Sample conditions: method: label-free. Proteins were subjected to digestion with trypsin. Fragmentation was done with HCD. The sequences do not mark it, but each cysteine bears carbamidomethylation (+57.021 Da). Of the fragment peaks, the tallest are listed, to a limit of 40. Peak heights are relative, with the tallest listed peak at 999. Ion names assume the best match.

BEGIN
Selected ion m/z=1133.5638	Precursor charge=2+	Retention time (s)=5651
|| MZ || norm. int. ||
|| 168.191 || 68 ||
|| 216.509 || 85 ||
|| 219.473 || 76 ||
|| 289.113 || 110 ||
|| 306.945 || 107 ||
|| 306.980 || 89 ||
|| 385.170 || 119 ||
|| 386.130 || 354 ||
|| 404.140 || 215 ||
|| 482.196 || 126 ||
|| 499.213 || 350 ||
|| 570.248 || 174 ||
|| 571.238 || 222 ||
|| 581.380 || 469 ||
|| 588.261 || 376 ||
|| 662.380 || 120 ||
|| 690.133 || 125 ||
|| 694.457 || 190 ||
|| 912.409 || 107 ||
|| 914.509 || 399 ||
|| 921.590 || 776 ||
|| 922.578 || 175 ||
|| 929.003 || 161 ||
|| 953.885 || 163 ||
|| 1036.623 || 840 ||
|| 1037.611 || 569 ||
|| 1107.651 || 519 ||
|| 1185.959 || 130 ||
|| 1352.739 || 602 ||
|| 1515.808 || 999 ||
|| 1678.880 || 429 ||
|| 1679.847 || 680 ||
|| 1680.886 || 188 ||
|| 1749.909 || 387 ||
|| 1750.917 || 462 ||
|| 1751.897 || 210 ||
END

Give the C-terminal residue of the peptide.
Lysine, K.

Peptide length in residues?
21 amino acid residues.

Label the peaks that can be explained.
289.11 -> a(3), 386.13 -> b(4)-H2O, 404.14 -> b(4), 499.21 -> b(5)-H2O, 570.25 -> b(6)-H2O, 571.24 -> b(6)-NH3, 581.38 -> y(5), 588.26 -> b(6), 694.46 -> y(6), 921.59 -> y(9), 1036.62 -> y(10), 1107.65 -> y(11), 1352.74 -> y(13), 1515.81 -> y(14), 1678.88 -> y(15), 1749.91 -> y(16), 1750.92 -> y(16) isotope

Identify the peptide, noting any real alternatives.
DSNSLAYYNMAN[Deamidated]GAVIHLALK
ID confidence: confident
Also possible: none in contention

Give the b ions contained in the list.
b4 and b6.